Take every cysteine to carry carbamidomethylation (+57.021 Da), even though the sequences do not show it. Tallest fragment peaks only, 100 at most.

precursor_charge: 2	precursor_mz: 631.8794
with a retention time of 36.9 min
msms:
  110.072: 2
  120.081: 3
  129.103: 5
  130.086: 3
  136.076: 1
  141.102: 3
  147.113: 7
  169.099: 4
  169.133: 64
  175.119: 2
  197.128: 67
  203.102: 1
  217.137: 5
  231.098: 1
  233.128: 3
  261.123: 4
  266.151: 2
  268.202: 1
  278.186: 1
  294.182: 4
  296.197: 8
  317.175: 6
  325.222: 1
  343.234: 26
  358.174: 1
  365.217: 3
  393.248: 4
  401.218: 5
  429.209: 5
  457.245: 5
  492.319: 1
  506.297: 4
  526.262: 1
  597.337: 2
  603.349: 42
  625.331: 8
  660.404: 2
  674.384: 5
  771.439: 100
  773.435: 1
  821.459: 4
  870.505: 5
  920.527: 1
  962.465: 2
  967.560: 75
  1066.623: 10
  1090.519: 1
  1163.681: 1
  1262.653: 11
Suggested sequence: VPVPVPAPYPVK
ID confidence: 0.99
Alternative assignments: n/a
Error: +0.6 ppm
Intensity explained: 90%
Source protein: Cuticular protein precursor (409002, A0A7M6UWI2)
Location: 122-133
Protein's organism: Apis mellifera
Order taken from the database: P10-V11
Peak assignments: 129.103 -> y1-H2O, 130.086 -> y1-NH3, 136.076 -> immonium Y, 141.102 -> PA-CO internal, 147.113 -> y1, 169.099 -> PA internal, 169.133 -> a2, 197.128 -> b2, 233.128 -> PY-CO internal, 261.123 -> PY internal, 266.151 -> PAP internal, 268.202 -> a3, 278.186 -> b3-H2O, 294.182 -> PVP internal, 296.197 -> b3, 325.222 -> y3-H2O, 343.234 -> y3, 358.174 -> PYP internal, 365.217 -> PVPA internal, 393.248 -> b4, 457.245 -> PYPV internal, 492.319 -> b5, 506.297 -> y4, 526.262 -> PAPYP internal, 603.349 -> y5, 625.331 -> PVPAPY internal, 660.404 -> b7, 674.384 -> y6, 771.439 -> y7, 870.505 -> y8, 920.527 -> b9, 967.560 -> y9, 1066.623 -> y10, 1163.681 -> y11

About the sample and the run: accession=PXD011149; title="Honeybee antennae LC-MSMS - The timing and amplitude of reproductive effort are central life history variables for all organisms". The analysed material came from Apis mellifera. The protease here was trypsin. Acquisition instrument: Q Exactive.